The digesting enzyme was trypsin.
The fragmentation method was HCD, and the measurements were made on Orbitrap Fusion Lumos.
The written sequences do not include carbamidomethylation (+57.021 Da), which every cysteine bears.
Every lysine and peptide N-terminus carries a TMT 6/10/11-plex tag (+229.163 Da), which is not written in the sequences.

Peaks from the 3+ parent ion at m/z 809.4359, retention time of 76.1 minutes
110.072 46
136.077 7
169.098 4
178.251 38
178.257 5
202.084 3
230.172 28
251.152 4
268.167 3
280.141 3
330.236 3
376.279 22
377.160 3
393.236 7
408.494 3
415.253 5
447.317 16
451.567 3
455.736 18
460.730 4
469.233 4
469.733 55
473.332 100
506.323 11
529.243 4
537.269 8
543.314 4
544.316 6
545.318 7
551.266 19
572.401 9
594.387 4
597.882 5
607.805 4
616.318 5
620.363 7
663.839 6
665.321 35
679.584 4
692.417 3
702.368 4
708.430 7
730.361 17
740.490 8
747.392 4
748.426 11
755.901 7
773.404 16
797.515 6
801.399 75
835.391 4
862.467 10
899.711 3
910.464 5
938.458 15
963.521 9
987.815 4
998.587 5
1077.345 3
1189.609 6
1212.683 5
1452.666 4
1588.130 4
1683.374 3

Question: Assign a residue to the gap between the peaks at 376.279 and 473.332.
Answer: The separation is 97.053, consistent with proline (P) at residue mass 97.053.

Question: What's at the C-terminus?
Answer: That is lysine (K).

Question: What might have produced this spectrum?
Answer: QEEGGAHYLDVNSGPAVPK - confident, 99%

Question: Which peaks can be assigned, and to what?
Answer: 376.279 -> y1 | 473.332 -> y2 | 572.401 -> y3 | 740.490 -> y5 | 797.515 -> y6 | 998.587 -> y8 | 1212.683 -> y10 | 616.318 -> b3 | 730.361 -> b5 | 801.399 -> b6 | 938.458 -> b7 | 469.733 -> b7^2+ | 551.266 -> b8^2+ | 607.805 -> b9^2+ | 665.321 -> b10^2+ | 460.730 -> b7-18^2+ | 835.391 -> b14-17^2+ | 330.236 -> a1 | 702.368 -> a5 | 773.404 -> a6 | 910.464 -> a7 | 169.098 -> internal PA | 202.084 -> internal NS | 268.167 -> internal PAV | 529.243 -> internal HYLD | 110.072 -> Imm-H | 136.077 -> Imm-Y | 230.172 -> tag ion
Probably mixed in: YLNQNTPEHLAAHCM(ox)EDADANFAK (4+), giving 447.317 -> y2 | 506.323 -> b2 | 594.387 -> y3 | 620.363 -> b3 | 708.430 -> y4 | 748.426 -> b4 | 862.467 -> b5 | 963.521 -> b6 | 1189.609 -> b8